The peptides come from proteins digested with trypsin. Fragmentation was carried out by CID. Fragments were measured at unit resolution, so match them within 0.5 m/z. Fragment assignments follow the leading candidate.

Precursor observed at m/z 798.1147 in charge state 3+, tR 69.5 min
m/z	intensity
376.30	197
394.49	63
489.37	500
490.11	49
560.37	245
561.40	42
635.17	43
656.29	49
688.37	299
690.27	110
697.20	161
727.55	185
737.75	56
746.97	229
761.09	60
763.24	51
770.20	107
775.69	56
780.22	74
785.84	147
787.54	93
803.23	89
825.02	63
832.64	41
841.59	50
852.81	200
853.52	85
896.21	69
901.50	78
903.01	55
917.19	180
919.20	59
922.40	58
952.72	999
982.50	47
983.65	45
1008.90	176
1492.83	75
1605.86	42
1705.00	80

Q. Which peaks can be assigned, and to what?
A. 376.30 -> y1 +K[TMT6plex], 489.37 -> y2 +I, 560.37 -> y3 +A, 787.54 -> y5 +VQ, 394.49 -> y5^2, 656.29 -> y16^3, 727.55 -> y18^3 +IT, 697.20 -> b13^2, 1492.83 -> b14 +V, 746.97 -> b14^2, 1605.86 -> b15 +L, 803.23 -> b15^2, 1705.00 -> b16 +V, 917.19 -> b17^2 +Q, 952.72 -> b18^2 +A, 1008.90 -> b19^2 +I, 688.37 -> y4 or b13-H2O^2, 852.81 -> b16^2 or y13-H2O^2, 561.40 -> y3 iso1

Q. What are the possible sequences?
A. {"IVITGDADIDHDQVLVQAIK[TMT6plex]": 0.99}

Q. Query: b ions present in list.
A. b13, b14, b15, b16, b17, b18 and b19.

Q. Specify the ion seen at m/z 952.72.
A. The peak at m/z 952.72 is assigned to b18^2, which represents the first 18 residues (IVITGDADIDHDQVLVQA), charge 2+.

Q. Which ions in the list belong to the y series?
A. y1, y2, y3, y5, y16 and y18.

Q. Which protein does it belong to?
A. Protein 4.1 (EPB41, P11171, Homo sapiens), residues 820 to 839 (shared; other genes: 1).